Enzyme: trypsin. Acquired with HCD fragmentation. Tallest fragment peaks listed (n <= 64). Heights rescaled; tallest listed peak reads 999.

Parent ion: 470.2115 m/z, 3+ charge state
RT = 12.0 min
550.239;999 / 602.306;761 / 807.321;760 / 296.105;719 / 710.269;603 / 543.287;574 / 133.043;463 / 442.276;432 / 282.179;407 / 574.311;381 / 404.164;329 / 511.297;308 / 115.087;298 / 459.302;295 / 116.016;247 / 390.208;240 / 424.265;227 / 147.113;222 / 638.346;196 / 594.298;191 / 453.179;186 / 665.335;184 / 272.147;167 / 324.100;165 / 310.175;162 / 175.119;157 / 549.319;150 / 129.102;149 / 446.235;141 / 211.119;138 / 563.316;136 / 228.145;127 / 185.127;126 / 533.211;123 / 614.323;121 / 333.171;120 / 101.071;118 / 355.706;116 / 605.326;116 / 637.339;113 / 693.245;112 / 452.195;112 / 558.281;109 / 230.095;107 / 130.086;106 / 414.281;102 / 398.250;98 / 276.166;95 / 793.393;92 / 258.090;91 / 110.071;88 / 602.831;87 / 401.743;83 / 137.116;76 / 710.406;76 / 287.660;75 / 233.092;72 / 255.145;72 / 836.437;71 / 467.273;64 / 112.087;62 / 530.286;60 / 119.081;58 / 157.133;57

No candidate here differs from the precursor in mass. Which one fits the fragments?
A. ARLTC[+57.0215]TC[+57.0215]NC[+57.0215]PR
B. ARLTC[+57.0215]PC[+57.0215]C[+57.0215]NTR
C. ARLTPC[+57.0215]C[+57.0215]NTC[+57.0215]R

Best fit: B

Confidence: very strong
Annotation: 112.087 -> immonium R-NH3, 133.043 -> immonium C(cam), 175.119 -> y1, 211.119 -> b2-NH3, 228.145 -> b2, 276.166 -> y2, 390.208 -> y3, 404.164 -> y6++, 414.281 -> a4, 424.265 -> b4-H2O, 442.276 -> b4, 533.211 -> y4-NH3, 550.239 -> y4, 574.311 -> a5, 602.306 -> b5, 693.245 -> y5-NH3, 710.269 -> y5, 807.321 -> y6
Likely interfering peptide: RPEGPGAQAPSSPR, 3+, precursor 469.57. Ions: 446.235 -> y4, 543.287 -> y5, 594.298 -> b6, 614.323 -> y6, 665.335 -> b7, 793.393 -> b8